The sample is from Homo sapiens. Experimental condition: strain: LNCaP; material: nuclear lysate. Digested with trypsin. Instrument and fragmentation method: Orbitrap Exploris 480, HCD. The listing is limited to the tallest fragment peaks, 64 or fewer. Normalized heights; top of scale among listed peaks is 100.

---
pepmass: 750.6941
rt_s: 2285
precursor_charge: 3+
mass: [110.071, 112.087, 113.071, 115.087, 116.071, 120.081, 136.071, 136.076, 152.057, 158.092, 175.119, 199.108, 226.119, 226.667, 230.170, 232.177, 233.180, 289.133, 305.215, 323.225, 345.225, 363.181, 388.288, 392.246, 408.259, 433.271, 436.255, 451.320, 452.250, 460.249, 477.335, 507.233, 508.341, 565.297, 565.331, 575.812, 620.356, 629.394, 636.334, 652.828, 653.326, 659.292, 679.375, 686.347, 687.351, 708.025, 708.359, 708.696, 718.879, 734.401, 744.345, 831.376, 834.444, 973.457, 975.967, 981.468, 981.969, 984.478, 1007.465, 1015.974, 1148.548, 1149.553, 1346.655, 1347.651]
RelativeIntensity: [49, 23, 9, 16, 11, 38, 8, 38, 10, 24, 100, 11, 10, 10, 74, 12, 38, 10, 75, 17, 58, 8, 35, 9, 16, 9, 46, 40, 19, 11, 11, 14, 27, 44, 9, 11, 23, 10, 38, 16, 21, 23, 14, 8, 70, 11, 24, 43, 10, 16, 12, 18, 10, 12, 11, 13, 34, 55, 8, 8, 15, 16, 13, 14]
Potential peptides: {"[TMTpro]-SIDM[Oxidation]DRGFLSGPM[Oxidation]GSGMR": 0.90}
Chemical formula: C86[13C]7H153N25[15N]2O31S3
Matched intensity: 26%
Source protein: Myelin expression factor 2 (MYEF2, Q9P2K5)
Position in protein: 498-515
Measured neutral mass: 2249.060 Da
Order not shown by the fragments: I2-D3, M4-M13, G14-S15, G16-M17
Marked peaks:
175.119: y1
363.181: y3
507.233: y5
392.246: b1
620.356: b3
158.092: y1-17
289.133: y2-17
744.345: y8-64
831.376: y9-64
1148.548: y12-64
477.335: a2
112.087: imm R-17
120.081: imm F
305.215: cleaved tag
1149.553: y12-64 M+1